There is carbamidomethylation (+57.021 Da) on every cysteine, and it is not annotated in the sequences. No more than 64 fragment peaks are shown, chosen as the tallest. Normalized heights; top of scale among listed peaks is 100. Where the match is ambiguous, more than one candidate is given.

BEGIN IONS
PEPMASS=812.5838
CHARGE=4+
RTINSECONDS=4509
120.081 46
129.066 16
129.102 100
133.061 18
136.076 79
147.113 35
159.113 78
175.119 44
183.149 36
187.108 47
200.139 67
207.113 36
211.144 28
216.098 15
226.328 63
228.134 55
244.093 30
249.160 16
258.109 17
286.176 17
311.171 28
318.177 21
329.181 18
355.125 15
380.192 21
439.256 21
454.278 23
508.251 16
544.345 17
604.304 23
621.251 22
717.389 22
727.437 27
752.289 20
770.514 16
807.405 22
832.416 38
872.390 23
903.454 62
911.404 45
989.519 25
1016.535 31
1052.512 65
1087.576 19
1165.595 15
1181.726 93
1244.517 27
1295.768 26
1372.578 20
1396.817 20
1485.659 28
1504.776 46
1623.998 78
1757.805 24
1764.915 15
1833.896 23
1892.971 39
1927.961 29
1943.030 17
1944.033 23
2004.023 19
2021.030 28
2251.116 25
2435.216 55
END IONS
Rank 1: QEFDTMEDQAGDYTMLQDQEGDMDHGLK
Conf.: fairly high
Alternative assignments: n/a
Modifications: none
Molecular formula: C133H199N35O54S3
Precursor error: -0.1 ppm
Intensity explained: 24%
Backbone bonds with an ion: 10 of 27
Assigned peaks: 120.081 = F immonium, 129.102 = y1-H2O, 136.076 = Y immonium, 147.113 = y1, 159.113 = y3^2, 258.109 = b2, 454.278 = y4, 621.251 = b5, 752.289 = b6, 872.390 = y8, 1244.517 = y11, 1372.578 = y12, 1485.659 = y13
Another precursor seems to contribute: NLTNPNTVIILIGNK/2 at m/z 812.48, with 228.134 = b2, 318.177 = y3, 329.181 = b3, 544.345 = y5, 770.514 = y7, 1181.726 = y11, 1295.768 = y12, 1396.817 = y13

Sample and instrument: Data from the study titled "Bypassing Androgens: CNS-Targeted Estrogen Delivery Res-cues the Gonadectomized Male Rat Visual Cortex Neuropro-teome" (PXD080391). Taxonomy: Rattus norvegicus. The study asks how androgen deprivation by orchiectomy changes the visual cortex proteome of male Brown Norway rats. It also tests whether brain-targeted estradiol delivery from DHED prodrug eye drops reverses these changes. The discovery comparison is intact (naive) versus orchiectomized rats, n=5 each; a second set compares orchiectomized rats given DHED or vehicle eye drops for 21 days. Protease used: trypsin. Recorded on Orbitrap Exploris 480.